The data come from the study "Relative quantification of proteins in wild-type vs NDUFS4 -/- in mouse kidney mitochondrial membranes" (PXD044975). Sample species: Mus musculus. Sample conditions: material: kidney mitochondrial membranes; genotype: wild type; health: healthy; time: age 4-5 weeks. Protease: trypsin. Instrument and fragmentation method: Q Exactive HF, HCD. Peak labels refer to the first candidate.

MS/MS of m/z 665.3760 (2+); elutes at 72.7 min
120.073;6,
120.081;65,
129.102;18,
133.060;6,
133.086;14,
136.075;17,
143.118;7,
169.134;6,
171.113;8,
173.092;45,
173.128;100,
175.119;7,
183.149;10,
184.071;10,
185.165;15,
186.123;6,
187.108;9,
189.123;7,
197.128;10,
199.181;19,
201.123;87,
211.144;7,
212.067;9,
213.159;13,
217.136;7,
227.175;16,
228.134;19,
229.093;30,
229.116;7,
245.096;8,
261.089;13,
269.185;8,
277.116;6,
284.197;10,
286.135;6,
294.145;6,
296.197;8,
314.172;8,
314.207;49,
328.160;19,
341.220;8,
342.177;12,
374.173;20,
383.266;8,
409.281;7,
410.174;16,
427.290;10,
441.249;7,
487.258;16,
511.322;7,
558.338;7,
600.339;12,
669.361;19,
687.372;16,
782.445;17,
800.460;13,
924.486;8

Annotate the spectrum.
171.11: y2-H2O; 173.13: a2; 189.12: y2; 201.12: b2; 286.14: y3-NH3; 296.20: b3-H2O; 314.21: b3; 328.16: internal NNV; 341.22: internal LIN; 342.18: internal INN; 374.17: internal IME; 409.28: b4-H2O; 427.29: b4; 487.26: internal LIME; 558.34: b5; 669.36: b6-H2O; 687.37: b6; 782.45: b7-H2O; 800.46: b7

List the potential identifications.
TVLIMELINNVA (99%)

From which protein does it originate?
ATP synthase F(1) complex catalytic subunit beta, mitochondrial (Atp5f1b, P56480), residues 213 to 224.